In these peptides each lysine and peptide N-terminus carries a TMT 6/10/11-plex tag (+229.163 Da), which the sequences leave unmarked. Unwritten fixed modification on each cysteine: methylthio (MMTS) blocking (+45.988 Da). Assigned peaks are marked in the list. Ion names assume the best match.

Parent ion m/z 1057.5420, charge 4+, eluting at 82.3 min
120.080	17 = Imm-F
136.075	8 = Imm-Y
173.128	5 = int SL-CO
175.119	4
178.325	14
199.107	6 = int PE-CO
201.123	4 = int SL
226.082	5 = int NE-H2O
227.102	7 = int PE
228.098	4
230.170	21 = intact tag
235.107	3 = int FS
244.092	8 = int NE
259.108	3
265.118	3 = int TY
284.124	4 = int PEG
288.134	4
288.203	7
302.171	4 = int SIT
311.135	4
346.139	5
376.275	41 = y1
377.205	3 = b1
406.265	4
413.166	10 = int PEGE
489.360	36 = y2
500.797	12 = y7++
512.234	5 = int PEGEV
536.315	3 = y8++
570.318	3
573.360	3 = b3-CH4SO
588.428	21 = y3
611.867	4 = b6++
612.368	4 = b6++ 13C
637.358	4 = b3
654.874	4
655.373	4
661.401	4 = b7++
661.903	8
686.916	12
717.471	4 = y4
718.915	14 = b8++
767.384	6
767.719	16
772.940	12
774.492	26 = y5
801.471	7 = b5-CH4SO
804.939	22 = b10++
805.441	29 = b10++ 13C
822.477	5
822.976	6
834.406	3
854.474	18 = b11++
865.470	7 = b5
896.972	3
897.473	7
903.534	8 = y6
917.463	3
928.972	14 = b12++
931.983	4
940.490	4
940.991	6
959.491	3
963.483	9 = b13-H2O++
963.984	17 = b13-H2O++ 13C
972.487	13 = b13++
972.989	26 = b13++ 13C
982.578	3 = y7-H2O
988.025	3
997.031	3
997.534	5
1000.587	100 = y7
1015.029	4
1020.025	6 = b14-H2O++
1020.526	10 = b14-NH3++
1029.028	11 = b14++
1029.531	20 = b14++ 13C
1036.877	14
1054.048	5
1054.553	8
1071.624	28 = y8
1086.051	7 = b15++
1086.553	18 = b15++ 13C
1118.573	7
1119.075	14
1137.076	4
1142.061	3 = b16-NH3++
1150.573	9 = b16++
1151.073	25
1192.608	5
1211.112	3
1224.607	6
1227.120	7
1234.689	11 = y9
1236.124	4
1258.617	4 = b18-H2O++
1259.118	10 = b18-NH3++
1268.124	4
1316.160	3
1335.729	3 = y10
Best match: M[Oxidation]FIIDKVDGDVCSLNEFSITGSTYAPEGEVLK
Chance of being right: 0.99
Runners-up: n/a
Calculated mass: 4226.1446 Da; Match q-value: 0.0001; Measured neutral mass: 4226.139 Da; Residues the ladder does not order: F2-I3, I4-D5, G9-D10, F17-S22

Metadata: organism=Mus musculus. Recorded for this sample: strain: C57BL/6J; material: quadriceps muscle; extract: TiO2 phosphopeptide enrichment (acetyl-lysine flow-through); sex: male; mixed groups: young, aged, aged + Corylin, pooled reference. enzyme=trypsin. For these measurements the instrument was Orbitrap Fusion Lumos.